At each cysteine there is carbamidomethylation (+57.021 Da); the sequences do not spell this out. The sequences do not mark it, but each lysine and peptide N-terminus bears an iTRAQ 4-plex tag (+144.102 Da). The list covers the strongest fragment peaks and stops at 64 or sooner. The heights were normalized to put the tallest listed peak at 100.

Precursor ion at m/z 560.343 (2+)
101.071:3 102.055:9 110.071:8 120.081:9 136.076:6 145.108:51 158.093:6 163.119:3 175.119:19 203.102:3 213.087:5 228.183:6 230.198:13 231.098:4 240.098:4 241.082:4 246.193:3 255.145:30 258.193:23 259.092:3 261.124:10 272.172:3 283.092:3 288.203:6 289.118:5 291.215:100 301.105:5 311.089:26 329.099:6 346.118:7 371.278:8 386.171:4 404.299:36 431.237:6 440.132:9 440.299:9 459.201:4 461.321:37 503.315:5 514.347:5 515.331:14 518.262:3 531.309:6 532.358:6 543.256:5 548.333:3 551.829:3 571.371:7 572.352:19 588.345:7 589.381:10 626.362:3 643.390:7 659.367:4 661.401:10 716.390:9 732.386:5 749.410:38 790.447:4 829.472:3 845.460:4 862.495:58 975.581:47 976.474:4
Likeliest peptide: ILCQGLK [98%]
Chemical formula: C44[13C]6H90N12[15N]2O12S
Calculated monoisotopic mass: 1118.6725 Da
Intensity explained: 57%
Bonds covered: 6 of 6
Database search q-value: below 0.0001
Matched peaks: 291.215 is y1, 404.299 is y2, 461.321 is y3, 589.381 is y4, 749.410 is y5, 862.495 is y6, 258.193 is b1, 371.278 is b2, 531.309 is b3, 659.367 is b4, 716.390 is b5, 829.472 is b6, 571.371 is y4-H2O, 572.352 is y4-NH3, 732.386 is y5-NH3, 845.460 is y6-NH3, 230.198 is a1, 503.315 is a3, 551.829 is precursor-NH3^2+, 346.118 is int(CQG), 459.201 is int(LCQG), 101.071 is imm Q, 145.108 is intact tag

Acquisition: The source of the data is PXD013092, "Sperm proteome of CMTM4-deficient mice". Sample species: Mus musculus. Enzymatic digestion was performed using trypsin. What were the spectra measured on? Q Exactive.